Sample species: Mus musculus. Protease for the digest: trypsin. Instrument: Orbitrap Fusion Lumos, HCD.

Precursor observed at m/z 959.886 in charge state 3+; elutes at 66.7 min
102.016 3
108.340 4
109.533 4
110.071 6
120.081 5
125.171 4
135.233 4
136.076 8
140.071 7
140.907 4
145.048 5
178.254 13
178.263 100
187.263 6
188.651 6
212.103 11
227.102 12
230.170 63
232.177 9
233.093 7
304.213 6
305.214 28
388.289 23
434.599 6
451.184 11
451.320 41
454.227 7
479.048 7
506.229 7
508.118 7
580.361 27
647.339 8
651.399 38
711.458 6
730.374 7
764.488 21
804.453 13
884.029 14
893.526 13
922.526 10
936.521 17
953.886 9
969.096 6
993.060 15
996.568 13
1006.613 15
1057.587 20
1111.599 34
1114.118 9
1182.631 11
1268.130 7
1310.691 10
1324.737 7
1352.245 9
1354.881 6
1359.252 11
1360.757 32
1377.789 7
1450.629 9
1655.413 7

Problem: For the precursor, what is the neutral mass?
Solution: Subtract 1.00728 from the m/z and multiply the result by 3: 2876.636 Da.

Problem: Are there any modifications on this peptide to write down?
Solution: Yes, this peptide carries a TMTpro tag on K6, a TMTpro tag on K11 and a TMTpro tag on K17.

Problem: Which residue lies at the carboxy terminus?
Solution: K = lysine.

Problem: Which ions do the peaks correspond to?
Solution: 451.32 y1 +K(tmtpro); 580.36 y2 +E; 651.40 y3 +A; 764.49 y4 +L; 893.53 y5 +E; 1006.61 y6 +L; 884.03 y10 2+; 451.18 b4; 996.57 b6 +LK(tmtpro); 1111.60 b7 +D; 1182.63 b8 +A; 1310.69 b9 +Q; 936.52 b11 2+ +EK(tmtpro); 993.06 b12 2+ +L; 1057.59 b13 2+ +E; 1114.12 b14 2+ +L; 233.09 b2-H2O; 647.34 b9-NH3 2+; 953.89 parent-H2O 3+; 136.08 Y immonium; 305.21 cleaved tag

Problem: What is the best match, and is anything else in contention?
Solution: YSEALK(tmtpro)DAQEK(tmtpro)LELAEK(tmtpro) (0.99)

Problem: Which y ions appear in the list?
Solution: y1, y2, y3, y4, y5, y6 and y10.

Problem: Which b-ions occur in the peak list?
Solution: b4, b6, b7, b8, b9, b11, b12, b13 and b14.